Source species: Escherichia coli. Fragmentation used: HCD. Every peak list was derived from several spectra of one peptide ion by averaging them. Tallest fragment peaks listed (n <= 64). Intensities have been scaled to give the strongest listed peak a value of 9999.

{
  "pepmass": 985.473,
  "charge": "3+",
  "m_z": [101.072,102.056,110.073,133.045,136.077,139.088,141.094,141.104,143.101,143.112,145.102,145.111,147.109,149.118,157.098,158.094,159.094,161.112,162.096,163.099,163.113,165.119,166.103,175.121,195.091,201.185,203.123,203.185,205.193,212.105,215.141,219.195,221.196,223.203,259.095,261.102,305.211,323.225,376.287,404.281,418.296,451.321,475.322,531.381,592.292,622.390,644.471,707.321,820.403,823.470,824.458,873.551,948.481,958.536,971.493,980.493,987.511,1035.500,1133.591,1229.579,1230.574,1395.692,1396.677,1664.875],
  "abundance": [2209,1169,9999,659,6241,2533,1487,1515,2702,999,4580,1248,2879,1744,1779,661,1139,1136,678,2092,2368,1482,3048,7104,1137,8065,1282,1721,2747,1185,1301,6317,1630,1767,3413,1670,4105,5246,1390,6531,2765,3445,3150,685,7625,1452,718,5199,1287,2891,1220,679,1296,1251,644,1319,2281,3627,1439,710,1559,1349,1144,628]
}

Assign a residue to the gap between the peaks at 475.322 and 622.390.
The gap is 147.068, which matches phenylalanine (F), residue mass 147.068.

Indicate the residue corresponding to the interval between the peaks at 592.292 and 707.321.
Peak-to-peak difference 115.029; matches asparagine (N) with deamidation, residue mass 115.027.

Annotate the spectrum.
- 110.073: imm H
- 592.292: y5
- 175.121: y1
- 404.281: b1
- 136.077: imm Y
- 707.321: y6
- 305.211: intact tag
- 1035.500: y9
- 475.322: b2
- 823.470: b5
- 101.072: imm Q
- 622.390: b3
- 1133.591: b7
- 376.287: a1
- 1395.692: b9
- 820.403: y7
- 1396.677: b9 13C
- 1229.579: y11
- 158.094: y1-NH3
- 133.045: imm C(cam)

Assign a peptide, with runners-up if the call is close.
  [iTRAQ8plex]-VAFSNYFFDTTQGHSQIN[Deamidated]GC[Carbamidomethyl]TVR [99%]